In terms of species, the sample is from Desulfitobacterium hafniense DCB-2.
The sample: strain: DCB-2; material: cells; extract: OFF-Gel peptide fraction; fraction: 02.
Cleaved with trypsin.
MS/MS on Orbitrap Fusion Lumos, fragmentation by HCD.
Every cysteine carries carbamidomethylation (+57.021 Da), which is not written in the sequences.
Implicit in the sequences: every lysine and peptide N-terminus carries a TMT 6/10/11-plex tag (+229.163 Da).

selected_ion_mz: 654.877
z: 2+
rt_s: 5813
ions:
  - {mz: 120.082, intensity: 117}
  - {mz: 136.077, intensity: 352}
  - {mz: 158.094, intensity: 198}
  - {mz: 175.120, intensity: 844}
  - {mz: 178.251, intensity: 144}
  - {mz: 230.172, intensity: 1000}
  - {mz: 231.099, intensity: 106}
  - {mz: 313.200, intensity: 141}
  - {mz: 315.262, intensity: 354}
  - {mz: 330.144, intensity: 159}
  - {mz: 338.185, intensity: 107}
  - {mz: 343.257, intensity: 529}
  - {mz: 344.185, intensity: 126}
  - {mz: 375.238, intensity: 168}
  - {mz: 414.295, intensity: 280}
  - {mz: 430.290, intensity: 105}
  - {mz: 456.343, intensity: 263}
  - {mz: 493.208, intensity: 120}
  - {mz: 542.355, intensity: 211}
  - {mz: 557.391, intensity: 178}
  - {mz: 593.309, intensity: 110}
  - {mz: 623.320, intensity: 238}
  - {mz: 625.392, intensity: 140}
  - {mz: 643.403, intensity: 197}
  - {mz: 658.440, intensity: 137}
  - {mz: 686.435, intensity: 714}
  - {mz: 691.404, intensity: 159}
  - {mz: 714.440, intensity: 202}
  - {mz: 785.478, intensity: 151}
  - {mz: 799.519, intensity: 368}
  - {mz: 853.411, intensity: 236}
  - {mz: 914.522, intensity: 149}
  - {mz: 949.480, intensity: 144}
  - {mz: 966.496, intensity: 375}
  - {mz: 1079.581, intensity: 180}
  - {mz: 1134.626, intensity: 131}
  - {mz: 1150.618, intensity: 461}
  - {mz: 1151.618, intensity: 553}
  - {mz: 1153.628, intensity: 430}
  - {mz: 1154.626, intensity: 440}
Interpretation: LLTQ(deam)LYGDR (0.70); alternatively LITQ(deam)LYGDR (0.30)
Leucine and isoleucine cannot be told apart here.
Precursor neutral mass: 1307.739 Da
Fragment matches, assuming the first: y1 at 175.120; y5 at 623.320; y7 at 853.411; y8 at 966.496; b1 at 343.257; b2 at 456.343; b3 at 557.391; b4 at 686.435; b5 at 799.519; b8 at 1134.626; y1-NH3 at 158.094; y3-NH3 at 330.144; y4-NH3 at 493.208; a1 at 315.262; a4 at 658.440; internal-TQ(deam) at 231.099; internal-LTQ(deam) at 344.185; immonium Y at 136.077; intact tag at 230.172